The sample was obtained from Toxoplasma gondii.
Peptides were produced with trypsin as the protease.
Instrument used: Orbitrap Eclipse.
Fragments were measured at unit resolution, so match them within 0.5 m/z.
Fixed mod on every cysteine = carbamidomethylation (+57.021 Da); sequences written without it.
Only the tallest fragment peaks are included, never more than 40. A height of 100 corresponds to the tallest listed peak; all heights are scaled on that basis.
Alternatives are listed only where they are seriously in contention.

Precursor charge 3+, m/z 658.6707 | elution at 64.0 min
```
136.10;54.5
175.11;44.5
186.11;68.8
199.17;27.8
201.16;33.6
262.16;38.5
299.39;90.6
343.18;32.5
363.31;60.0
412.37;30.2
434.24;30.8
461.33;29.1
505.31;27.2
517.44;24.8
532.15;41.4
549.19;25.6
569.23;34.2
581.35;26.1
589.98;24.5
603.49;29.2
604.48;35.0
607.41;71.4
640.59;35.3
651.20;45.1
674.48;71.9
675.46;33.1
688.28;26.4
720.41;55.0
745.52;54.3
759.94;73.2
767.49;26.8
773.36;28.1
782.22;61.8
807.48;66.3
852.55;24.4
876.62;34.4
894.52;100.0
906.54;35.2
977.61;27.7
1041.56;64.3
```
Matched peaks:
mz,ion
461.33,y5
532.15,y6
603.49,y7
674.48,y8
745.52,y9
782.22,y17++
186.11,b2
299.39,b3
412.37,b4
651.20,b13++
852.55,b9-NH3
773.36,y17-H2O++ or y17-NH3++
675.46,y8 isotope
Rank 1: ANILPTSATEACAAAAATAAK
ID confidence: good
Modifications: only the fixed ones
Formula: C82H140N24O30S
Calculated mass: 1972.9888 Da
Precursor mass error: +0.7 ppm
Intensity explained: 35%
Cleavages seen: 8 of 20
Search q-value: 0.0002
From protein: non-specific serine/threonine protein kinase (TGME49_289050, S8EWT9)
Position in protein: 1782-1802
Measured neutral mass: 1972.990 Da
Order taken from the database: A1-N2, P5-C12, A17-K21